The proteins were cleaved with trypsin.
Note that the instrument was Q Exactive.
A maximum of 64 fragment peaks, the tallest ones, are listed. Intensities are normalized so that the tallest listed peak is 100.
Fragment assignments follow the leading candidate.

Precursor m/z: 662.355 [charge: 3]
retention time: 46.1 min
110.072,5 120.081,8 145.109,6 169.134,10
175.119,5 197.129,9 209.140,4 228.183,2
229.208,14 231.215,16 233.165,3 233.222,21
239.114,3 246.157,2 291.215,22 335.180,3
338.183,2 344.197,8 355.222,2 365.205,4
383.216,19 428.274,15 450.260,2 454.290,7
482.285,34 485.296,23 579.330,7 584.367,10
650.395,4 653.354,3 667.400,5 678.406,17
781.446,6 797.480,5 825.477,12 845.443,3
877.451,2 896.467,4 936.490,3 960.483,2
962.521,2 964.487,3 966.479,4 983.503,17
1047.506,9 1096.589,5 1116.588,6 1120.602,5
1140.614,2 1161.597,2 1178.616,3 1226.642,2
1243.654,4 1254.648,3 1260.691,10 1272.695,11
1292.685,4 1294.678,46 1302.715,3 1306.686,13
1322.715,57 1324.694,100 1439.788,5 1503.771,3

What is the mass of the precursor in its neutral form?
Evaluating 3 × (m/z − 1.00728) gives 1984.043 Da.

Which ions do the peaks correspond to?
m/z 291.215: y(1)
m/z 428.274: y(2)
m/z 485.296: y(3)
m/z 584.367: y(4)
m/z 845.443: y(6)
m/z 1047.506: y(8)
m/z 1503.771: y(12)
m/z 246.157: b(1)
m/z 383.216: b(2)
m/z 482.285: b(3)
m/z 678.406: b(5)
m/z 825.477: b(6)
m/z 1140.614: b(9)
m/z 1254.648: b(10)
m/z 667.400: y(5)-64
m/z 781.446: y(6)-64
m/z 896.467: y(7)-64
m/z 983.503: y(8)-64
m/z 1096.589: y(9)-64
m/z 1243.654: y(10)-64
m/z 365.205: b(2)-18
m/z 355.222: a(2)
m/z 454.290: a(3)
m/z 797.480: a(6)
m/z 344.197: int PVF
m/z 110.072: H immonium
m/z 120.081: F immonium
m/z 145.109: whole tag

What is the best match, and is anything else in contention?
[+144.1021]-THVPVFISDNM[+15.9949]VGHK[+144.1021]
Confidence: 99%
Alternatives: none close

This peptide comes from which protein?
Small ribosomal subunit protein uS19 (rpsS, Q5F5T1), residues 56 to 70.

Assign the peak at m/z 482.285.
The peak at m/z 482.285 comes from b(3), that is, the first 3 residues (THV), charge 1+.

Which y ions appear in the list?
y1, y2, y3, y4, y6, y8 and y12.